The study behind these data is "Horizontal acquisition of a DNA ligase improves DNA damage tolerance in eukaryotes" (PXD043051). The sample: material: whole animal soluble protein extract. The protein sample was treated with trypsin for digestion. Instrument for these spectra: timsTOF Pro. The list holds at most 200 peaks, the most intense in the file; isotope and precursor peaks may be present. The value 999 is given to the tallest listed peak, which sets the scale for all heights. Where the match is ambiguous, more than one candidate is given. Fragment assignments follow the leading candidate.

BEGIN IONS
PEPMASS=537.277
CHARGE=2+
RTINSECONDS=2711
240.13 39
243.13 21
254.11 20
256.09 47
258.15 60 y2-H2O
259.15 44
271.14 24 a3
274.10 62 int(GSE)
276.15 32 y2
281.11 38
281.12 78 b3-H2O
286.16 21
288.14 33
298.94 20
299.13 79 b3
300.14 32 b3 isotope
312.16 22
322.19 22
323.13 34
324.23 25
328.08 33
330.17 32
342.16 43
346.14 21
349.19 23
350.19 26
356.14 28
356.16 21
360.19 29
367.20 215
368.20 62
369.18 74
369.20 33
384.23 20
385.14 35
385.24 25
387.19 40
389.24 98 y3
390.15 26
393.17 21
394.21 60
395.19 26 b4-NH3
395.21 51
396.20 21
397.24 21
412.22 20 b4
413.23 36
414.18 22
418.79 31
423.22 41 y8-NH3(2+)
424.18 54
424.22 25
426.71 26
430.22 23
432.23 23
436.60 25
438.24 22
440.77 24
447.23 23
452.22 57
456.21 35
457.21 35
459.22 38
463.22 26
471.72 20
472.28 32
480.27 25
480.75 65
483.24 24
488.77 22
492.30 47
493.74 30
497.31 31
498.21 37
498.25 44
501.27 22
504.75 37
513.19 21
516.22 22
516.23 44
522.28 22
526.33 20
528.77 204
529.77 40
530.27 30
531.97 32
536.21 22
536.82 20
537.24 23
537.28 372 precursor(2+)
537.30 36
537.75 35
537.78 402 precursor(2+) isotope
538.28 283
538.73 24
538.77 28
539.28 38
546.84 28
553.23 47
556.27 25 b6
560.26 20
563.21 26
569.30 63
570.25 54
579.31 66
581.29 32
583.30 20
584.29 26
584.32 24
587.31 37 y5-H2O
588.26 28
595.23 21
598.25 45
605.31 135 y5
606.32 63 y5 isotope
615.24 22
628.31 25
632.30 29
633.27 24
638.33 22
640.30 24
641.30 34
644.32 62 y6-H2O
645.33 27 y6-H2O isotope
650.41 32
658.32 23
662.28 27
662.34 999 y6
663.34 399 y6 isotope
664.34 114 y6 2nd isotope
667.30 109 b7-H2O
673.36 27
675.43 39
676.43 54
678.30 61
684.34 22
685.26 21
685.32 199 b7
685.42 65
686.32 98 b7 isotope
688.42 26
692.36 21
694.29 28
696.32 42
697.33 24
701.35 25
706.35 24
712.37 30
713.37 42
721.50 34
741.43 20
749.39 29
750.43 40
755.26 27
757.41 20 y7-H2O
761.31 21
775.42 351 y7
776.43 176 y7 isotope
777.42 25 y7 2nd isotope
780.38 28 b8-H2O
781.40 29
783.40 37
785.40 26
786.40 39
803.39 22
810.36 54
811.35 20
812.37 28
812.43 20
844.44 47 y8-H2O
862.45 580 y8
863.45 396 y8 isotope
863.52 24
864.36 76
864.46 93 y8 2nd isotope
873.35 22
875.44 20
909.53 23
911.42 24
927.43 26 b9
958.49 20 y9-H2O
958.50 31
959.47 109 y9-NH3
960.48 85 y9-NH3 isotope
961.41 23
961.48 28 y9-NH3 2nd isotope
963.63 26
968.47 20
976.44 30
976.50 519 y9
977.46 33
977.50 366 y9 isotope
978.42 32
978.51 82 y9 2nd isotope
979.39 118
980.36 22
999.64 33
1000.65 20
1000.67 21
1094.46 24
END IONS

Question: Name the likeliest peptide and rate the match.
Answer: PNSIGSEIEK
Estimated confidence: secure

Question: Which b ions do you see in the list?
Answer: b3, b4, b6, b7 and b9.